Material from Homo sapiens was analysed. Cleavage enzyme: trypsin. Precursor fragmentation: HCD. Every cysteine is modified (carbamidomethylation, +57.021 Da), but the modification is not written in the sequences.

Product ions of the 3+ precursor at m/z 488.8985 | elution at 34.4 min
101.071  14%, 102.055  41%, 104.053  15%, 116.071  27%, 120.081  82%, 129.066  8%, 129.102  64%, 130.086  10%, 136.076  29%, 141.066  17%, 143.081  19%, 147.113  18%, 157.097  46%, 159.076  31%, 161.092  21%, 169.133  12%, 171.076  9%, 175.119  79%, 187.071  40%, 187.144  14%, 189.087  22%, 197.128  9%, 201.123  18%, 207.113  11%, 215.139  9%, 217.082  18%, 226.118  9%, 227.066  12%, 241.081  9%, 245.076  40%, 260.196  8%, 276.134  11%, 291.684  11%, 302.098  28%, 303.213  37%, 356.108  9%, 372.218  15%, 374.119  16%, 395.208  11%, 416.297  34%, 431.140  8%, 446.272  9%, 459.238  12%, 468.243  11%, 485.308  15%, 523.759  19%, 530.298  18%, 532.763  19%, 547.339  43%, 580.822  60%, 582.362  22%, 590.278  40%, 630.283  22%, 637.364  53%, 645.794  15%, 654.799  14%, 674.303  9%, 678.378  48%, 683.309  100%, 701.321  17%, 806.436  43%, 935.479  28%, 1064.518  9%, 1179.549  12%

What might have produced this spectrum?
#1 VGEDEEQMMIKR | 99%

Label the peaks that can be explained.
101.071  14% Q immonium, 102.055  41% E immonium, 104.053  15% M immonium, 116.071  27% n/a, 120.081  82% n/a, 129.066  8% n/a, 129.102  64% a2, 130.086  10% n/a, 136.076  29% n/a, 141.066  17% n/a, 143.081  19% n/a, 147.113  18% n/a, 157.097  46% b2, 159.076  31% internal GE-CO, 161.092  21% n/a, 169.133  12% n/a, 171.076  9% n/a, 175.119  79% y1, 187.071  40% internal GE, 187.144  14% n/a, 189.087  22% n/a, 197.128  9% n/a, 201.123  18% n/a, 207.113  11% n/a, 215.139  9% n/a, 217.082  18% internal ED-CO, 226.118  9% n/a, 227.066  12% internal ED-H2O, 241.081  9% n/a, 245.076  40% internal ED, 260.196  8% n/a, 276.134  11% n/a, 291.684  11% n/a, 302.098  28% internal GED, 303.213  37% y2, 356.108  9% internal EDE-H2O, 372.218  15% n/a, 374.119  16% internal EDE, 395.208  11% y6-NH3(2+), 416.297  34% y3, 431.140  8% internal GEDE, 446.272  9% n/a, 459.238  12% y7-H2O(2+), 468.243  11% y7(2+), 485.308  15% n/a, 523.759  19% y8-H2O(2+), 530.298  18% n/a, 532.763  19% y8(2+), 547.339  43% y4, 580.822  60% n/a, 582.362  22% n/a, 590.278  40% y9(2+), 630.283  22% n/a, 637.364  53% n/a, 645.794  15% b11(2+), 654.799  14% y10(2+), 674.303  9% y11-H2O(2+), 678.378  48% y5, 683.309  100% y11(2+), 701.321  17% n/a, 806.436  43% y6, 935.479  28% y7, 1064.518  9% y8, 1179.549  12% y9

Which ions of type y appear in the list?
y1, y2, y3, y4, y5, y6, y7, y8, y9, y10 and y11.

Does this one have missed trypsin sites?
1 skipped, after K11.

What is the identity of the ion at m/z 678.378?
mz=678.378; ion=y5; description=the last 5 residues (MMIKR), charge 1+